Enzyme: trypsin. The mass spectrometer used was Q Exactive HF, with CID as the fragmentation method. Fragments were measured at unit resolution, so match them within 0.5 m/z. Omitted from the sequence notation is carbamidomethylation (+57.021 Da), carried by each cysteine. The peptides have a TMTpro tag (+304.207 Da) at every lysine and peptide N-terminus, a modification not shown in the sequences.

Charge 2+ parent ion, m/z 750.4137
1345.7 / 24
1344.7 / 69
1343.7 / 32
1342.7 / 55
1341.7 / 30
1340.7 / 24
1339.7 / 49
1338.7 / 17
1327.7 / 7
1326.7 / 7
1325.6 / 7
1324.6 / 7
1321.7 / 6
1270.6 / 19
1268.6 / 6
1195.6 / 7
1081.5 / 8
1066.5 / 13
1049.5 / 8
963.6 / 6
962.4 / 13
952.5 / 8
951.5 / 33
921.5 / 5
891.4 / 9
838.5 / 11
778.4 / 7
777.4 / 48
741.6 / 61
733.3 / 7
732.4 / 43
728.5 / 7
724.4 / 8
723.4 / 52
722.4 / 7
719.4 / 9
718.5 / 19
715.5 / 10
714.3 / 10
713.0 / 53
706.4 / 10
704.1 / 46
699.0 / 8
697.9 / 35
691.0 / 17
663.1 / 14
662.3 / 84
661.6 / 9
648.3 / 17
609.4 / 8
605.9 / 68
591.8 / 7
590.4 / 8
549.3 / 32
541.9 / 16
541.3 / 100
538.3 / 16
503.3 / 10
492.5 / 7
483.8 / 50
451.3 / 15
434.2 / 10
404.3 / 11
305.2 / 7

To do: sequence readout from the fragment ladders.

The 2+ precursor ion, m/z 750.4137, has neutral mass 1498.813 Da.

Start at 19.018 (water plus a proton) and follow the y series from the C-terminus:
y1 451.3: +432.3 = K(+304.21)
y2 538.3: +87.0 = S
y3 609.4: +71.1 = A
y4 723.4: +114.0 = N
y5 838.5: +115.1 = D
y6 951.5: +113.0 = L/I
y7 1066.5: +115.0 = D
Between the last y ion and the whole peptide (MH+): 433.3 = E with the terminal +304.21

b series, read from the N-terminus, beginning at a proton (1.007):
b1 434.2: +433.2 = E with the terminal +304.21
b2 549.3: +115.1 = D
b3 662.3: +113.0 = L/I
b4 777.4: +115.1 = D
b5 891.4: +114.0 = N
b6 962.4: +71.0 = A
b7 1049.5: +87.1 = S
From the final b ion to the full peptide (MH+, water subtracted): 432.3 = K(+304.21)

Result: EDLDNASK, 1498.812 Da (calculated). Caveat: nothing in these steps tells L from I.

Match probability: 99%
Assignments: 434.2 = b1; 451.3 = y1; 538.3 = y2; 549.3 = b2; 609.4 = y3; 662.3 = b3; 706.4 = y4-NH3; 723.4 = y4; 724.4 = y4 M+1; 741.6 = parent-H2O 2+; 777.4 = b4; 778.4 = b4 M+1; 838.5 = y5; 891.4 = b5; 951.5 = y6; 952.5 = y6 M+1; 962.4 = b6; 963.6 = b6 M+1; 1049.5 = b7; 1066.5 = y7